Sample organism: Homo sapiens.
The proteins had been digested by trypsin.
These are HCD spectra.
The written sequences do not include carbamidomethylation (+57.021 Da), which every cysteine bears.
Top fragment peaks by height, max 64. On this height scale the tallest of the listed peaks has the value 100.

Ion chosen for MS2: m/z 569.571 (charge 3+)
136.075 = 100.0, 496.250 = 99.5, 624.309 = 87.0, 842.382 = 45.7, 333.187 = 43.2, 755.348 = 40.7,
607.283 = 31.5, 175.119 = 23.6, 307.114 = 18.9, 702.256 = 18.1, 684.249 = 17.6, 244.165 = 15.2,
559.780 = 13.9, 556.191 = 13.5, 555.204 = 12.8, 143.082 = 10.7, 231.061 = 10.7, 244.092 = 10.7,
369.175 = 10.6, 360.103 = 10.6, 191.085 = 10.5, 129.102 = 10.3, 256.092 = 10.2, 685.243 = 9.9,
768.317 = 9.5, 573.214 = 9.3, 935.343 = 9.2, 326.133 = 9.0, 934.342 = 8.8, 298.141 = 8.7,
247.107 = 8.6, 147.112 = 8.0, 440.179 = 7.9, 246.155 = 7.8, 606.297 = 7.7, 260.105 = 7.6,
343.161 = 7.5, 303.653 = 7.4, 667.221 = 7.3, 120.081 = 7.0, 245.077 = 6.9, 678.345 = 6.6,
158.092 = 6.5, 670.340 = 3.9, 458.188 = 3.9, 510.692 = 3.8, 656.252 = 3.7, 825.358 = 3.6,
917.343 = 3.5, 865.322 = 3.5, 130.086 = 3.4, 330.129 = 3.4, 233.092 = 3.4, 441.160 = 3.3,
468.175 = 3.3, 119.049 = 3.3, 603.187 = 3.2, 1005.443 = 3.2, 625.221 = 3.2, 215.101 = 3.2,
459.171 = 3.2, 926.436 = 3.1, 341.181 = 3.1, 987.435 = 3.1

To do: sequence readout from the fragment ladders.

The precursor ion (m/z 569.571, charge 3+) has a neutral mass of 1705.691 Da.

y ions read from the C-terminal end; the starting point is water plus a proton (19.018):
y1 175.119: +156.101 = R
y2 246.155: +71.036 = A
y3 333.187: +87.032 = S
y4 496.250: +163.063 = Y
y5 624.309: +128.059 = Q
y6 755.348: +131.039 = M
y7 842.382: +87.034 = S
y8 1005.443: +163.061 = Y
From the last y ion up to MH+: 701.26 = an open gap

b series, read from the N-terminus, starting from a proton (1.007):
b2 244.092: +243.085 = possibly D + Q, or E + N, or G + W (order not shown)
b3 343.161: +99.069 = V
b4 458.188: +115.027 = D
b5 573.214: +115.026 = D
b6 702.256: +129.042 = E
b7 865.322: +163.066 = Y

That gives [243.085 Da]VDDEYSMQYSAR; these steps do not settle the rest.

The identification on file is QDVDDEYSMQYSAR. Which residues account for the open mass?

- QD: calculated 243.086, observed 243.085
Whole peptide: calculated 1705.689 Da, measured 1705.691.

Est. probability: 0.99
Explained peaks: 175.119 y1 | 246.155 y2 | 333.187 y3 | 496.250 y4 | 624.309 y5 | 755.348 y6 | 842.382 y7 | 1005.443 y8 | 244.092 b2 | 343.161 b3 | 458.188 b4 | 573.214 b5 | 702.256 b6 | 865.322 b7 | 158.092 y1-NH3 | 606.297 y5-H2O | 607.283 y5-NH3 | 303.653 y5-H2O++ | 369.175 y6-H2O++ | 825.358 y7-NH3 | 987.435 y8-H2O | 326.133 b3-NH3 | 440.179 b4-H2O | 441.160 b4-NH3 | 555.204 b5-H2O | 556.191 b5-NH3 | 684.249 b6-H2O | 934.342 b8-H2O | 215.101 int(DV) | 231.061 int(DD) | 245.077 int(DE) | 260.105 int(MQ) | 330.129 int(DVD) | 360.103 int(DDE) | 459.171 int(VDDE) | 136.075 imm(Y) | 935.343 b8-H2O isotope